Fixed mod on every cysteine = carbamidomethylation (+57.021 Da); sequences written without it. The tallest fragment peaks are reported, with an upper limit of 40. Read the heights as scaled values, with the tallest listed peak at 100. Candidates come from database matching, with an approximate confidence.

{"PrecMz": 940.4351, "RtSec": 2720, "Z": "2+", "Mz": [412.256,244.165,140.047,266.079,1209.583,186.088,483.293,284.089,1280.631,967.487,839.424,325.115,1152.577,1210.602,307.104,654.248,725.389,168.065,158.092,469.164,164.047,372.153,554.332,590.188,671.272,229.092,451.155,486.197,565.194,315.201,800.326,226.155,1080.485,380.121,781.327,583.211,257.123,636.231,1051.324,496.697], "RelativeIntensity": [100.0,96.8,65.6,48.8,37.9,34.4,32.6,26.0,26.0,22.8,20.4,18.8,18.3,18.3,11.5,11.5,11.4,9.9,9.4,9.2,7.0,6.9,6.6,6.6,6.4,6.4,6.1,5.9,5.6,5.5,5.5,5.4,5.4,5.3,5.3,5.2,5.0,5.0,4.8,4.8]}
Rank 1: NAADNNAGGQQNGNAAPAPK - high, 99%
Precursor mass error: -0.6 ppm
Peak labels:
244.17 → y(2)
315.20 → y(3)
412.26 → y(4)
483.29 → y(5)
554.33 → y(6)
725.39 → y(8)
839.42 → y(9)
967.49 → y(10)
1152.58 → y(12)
1209.58 → y(13)
1280.63 → y(14)
186.09 → b(2)
257.12 → b(3)
372.15 → b(4)
486.20 → b(5)
671.27 → b(7)
226.16 → y(2)-H2O
469.16 → b(5)-NH3
583.21 → b(6)-NH3
654.25 → b(7)-NH3
158.09 → a(2)
229.09 → internal-NN

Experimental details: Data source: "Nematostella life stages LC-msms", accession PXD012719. Biological source: Nematostella vectensis. Protein cleavage by trypsin. Acquisition details: instrument Q Exactive, fragmentation HCD.